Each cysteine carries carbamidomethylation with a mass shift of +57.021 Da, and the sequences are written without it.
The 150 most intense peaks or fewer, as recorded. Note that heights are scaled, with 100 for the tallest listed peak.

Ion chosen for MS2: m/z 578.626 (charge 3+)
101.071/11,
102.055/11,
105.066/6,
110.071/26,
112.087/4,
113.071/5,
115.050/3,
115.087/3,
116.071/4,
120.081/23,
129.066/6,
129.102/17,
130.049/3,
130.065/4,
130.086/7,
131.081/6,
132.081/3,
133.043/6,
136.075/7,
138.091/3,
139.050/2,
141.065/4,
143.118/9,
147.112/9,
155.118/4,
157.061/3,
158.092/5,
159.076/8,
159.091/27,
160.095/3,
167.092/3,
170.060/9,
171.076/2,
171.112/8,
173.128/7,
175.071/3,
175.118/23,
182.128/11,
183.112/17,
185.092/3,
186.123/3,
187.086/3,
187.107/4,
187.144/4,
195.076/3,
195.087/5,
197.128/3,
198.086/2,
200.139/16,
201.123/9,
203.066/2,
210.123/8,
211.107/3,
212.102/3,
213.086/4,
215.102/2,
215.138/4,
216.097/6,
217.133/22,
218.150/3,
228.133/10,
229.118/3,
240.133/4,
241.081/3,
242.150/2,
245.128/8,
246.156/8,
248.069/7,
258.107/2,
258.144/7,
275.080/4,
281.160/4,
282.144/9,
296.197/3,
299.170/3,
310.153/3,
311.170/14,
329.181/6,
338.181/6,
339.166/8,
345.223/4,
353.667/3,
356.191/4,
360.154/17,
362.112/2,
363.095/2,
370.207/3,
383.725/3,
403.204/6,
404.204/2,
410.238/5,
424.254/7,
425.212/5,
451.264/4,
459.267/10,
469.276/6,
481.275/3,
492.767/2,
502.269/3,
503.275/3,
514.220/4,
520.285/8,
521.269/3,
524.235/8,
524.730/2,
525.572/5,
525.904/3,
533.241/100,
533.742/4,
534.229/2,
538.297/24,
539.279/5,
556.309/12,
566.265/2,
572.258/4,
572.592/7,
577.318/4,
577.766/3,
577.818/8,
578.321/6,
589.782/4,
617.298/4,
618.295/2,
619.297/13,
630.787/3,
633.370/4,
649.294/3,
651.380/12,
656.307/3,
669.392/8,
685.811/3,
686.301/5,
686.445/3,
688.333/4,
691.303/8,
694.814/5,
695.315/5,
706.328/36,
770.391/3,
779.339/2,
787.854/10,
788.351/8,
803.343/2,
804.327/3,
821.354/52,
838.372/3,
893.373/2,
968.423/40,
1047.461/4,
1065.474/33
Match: QVAGISLPFDSCNVAR
P(correct): 99%
Mods: only the fixed ones | Monoisotopic mass: 1732.8567 Da | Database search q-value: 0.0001
Labelled peaks:
101.07	a1
112.09	R-NH3 immonium
120.08	F immonium
129.07	int(AG)
133.04	C(cam) immonium
143.12	int(VA-CO)
158.09	y1-NH3
171.11	int(VA)
173.13	int(IS-CO)
175.07	int(DS-CO)
175.12	y1
183.11	int(IS-H2O)
200.14	a2
201.12	int(IS)
203.07	int(DS)
210.12	b2-H2O
211.11	b2-NH3
217.13	int(PF-CO)
228.13	b2
240.13	int(GIS-H2O)
242.15	int(AGI)
245.13	int(PF)
246.16	y2
248.07	int(SC)
258.14	int(GIS)
275.08	int(CN)
281.16	b3-H2O
282.14	b3-NH3
299.17	b3
310.15	y5++
329.18	int(AGIS)
338.18	b4-H2O
339.17	b4-NH3
345.22	y3
353.67	y6++
356.19	b4
360.15	int(PFD)
362.11	int(SCN)
363.10	int(DSC)
451.26	b5-H2O
459.27	y4
469.28	b5
524.24	y9-H2O++
524.73	y9-NH3++
533.24	y9++
533.74	y9++ iso1
538.30	b6-H2O
539.28	b6-NH3
556.31	b6
589.78	y10++
619.30	y5
651.38	b7-H2O
669.39	b7
706.33	y6
803.34	y7-H2O
804.33	y7-NH3
821.35	y7
968.42	y8
1047.46	y9-H2O
1065.47	y9

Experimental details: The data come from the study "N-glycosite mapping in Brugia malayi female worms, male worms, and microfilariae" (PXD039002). Origin (species): Brugia malayi. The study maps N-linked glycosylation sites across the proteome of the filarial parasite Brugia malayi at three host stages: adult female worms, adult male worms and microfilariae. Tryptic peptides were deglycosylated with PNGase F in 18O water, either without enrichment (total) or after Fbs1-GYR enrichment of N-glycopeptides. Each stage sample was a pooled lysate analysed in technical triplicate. Digest: trypsin. Mass spectrometer: Q Exactive.